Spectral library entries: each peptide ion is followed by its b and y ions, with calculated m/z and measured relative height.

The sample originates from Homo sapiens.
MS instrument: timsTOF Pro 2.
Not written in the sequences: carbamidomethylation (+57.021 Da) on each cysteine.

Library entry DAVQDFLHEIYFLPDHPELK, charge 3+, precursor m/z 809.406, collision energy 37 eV
- 260.197 , 36 y2+
- 389.239 , 16 y3+
- 418.219 , 27 y7++
- 474.761 , 26 y8++
- 486.292 , 100 y4+
- 528.243 , 66 b9++
- 529.225 , 33 b5+
- 548.295 , 41 y9++
- 584.785 , 65 b10++
- 623.351 , 54 y5+
- 666.317 , 58 b11++
- 676.294 , 40 b6+
- 738.378 , 29 y6+
- 819.420 , 44 y13++
- 835.431 , 84 y7+
- 926.437 , 16 b8+
- 948.515 , 60 y8+
- 949.496 , 26 y15++
- 1007.009 , 29 y16++
- 1019.489 , 48 b17++
- 1055.479 , 26 b9+
- 1071.039 , 34 y17++
- 1095.583 , 29 y9+
- 1120.573 , 6 y18++
- 1168.563 , 21 b10+
- 1258.647 , 36 y10+
- 1331.627 , 30 b11+
- 1478.695 , 29 b12+
- 1500.773 , 10 y12+

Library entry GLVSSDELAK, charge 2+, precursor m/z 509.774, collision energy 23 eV
- 357.213 , 51 b4+
- 575.304 , 45 y5+
- 662.336 , 66 y6+
- 688.315 , 45 b7+
- 749.368 , 98 y7+
- 801.399 , 19 b8+
- 848.436 , 100 y8+
- 872.436 , 21 b9+

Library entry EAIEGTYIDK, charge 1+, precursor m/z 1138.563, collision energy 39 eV
- 538.287 , 67 y4+
- 601.283 , 100 b6+
- 639.335 , 55 y5+
- 764.346 , 65 b7+
- 877.430 , 24 b8+
- 938.483 , 37 y8+

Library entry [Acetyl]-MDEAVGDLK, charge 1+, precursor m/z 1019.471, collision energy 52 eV
- 432.245 , 47 y4+
- 489.165 , 100 b4+
- 531.314 , 51 y5+
- 588.233 , 14 b5+
- 602.351 , 76 y6+
- 645.255 , 35 b6+
- 731.393 , 55 y7+

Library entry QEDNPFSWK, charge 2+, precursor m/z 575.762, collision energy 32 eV
- 420.224 , 100 y3+
- 567.293 , 30 y4+
- 584.231 , 47 b5+
- 664.345 , 61 y5+
- 778.388 , 51 y6+
- 893.415 , 28 y7+
- 1004.411 , 5 b8+
- 1022.458 , 17 y8+

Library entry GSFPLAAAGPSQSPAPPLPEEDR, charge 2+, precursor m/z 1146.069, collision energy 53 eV
- 389.182 , 64 b4+
- 502.266 , 72 b5+
- 645.284 , 75 y5+
- 715.377 , 67 b8+
- 772.399 , 100 b9+
- 855.421 , 37 y7+
- 869.452 , 57 b10+
- 952.473 , 61 y8+
- 1084.542 , 50 b12+
- 1120.563 , 37 y10+
- 1171.574 , 61 b13+
- 1207.595 , 80 y11+

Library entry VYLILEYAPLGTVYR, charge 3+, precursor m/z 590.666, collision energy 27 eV
- 263.139 , 36 b2+
- 338.182 , 26 y2+
- 376.223 , 36 b3+
- 403.232 , 39 y7++
- 437.251 , 36 y3+
- 438.751 , 28 y8++
- 489.307 , 36 b4+
- 520.282 , 44 y9++
- 538.298 , 32 y4+
- 595.320 , 69 y5+
- 708.404 , 45 y6+
- 731.434 , 76 b6+
- 754.430 , 36 y13++
- 805.457 , 100 y7+
- 835.961 , 41 y14++
- 876.494 , 37 y8+
- 894.497 , 45 b7+
- 965.534 , 27 b8+
- 1039.557 , 12 y9+
- 1168.600 , 28 y10+

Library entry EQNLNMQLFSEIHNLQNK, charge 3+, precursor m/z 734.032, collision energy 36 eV
- 372.151 , 67 b3+
- 389.214 , 65 y3+
- 433.746 , 82 y7++
- 502.298 , 58 y4+
- 615.317 , 51 y10++
- 616.341 , 91 y5+
- 671.859 , 72 y11++
- 735.889 , 100 y12++
- 753.400 , 70 y6+
- 801.409 , 43 y13++
- 858.430 , 74 y14++
- 866.484 , 44 y7+
- 906.441 , 18 b15++
- 971.461 , 52 b8+
- 971.994 , 23 y16++
- 995.527 , 89 y8+
- 1036.023 , 78 y17++
- 1082.559 , 53 y9+
- 1229.627 , 38 y10+
- 1470.770 , 41 y12+

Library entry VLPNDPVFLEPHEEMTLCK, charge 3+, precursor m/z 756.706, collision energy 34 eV
- 307.143 , 56 y2+
- 521.275 , 38 y4+
- 572.760 , 53 y9++
- 637.281 , 49 y10++
- 735.404 , 57 b7+
- 767.357 , 57 y12++
- 816.892 , 12 y13++
- 865.418 , 49 y14++
- 910.401 , 43 y7+
- 922.932 , 61 y15++
- 979.953 , 50 y16++
- 1028.479 , 100 y17++
- 1047.460 , 25 y8+
- 1144.513 , 36 y9+
- 1533.708 , 25 y12+

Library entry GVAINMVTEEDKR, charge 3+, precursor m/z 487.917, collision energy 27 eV
- 175.119 , 44 y1+
- 303.214 , 46 y2+
- 389.190 , 36 y6++
- 504.245 , 31 y8++
- 547.283 , 29 y4+
- 561.266 , 100 y9++
- 586.302 , 18 b6+
- 617.808 , 90 y10++
- 653.327 , 89 y11++
- 676.326 , 100 y5+
- 777.374 , 75 y6+
- 876.442 , 35 y7+
- 1007.483 , 24 y8+
- 1121.526 , 19 y9+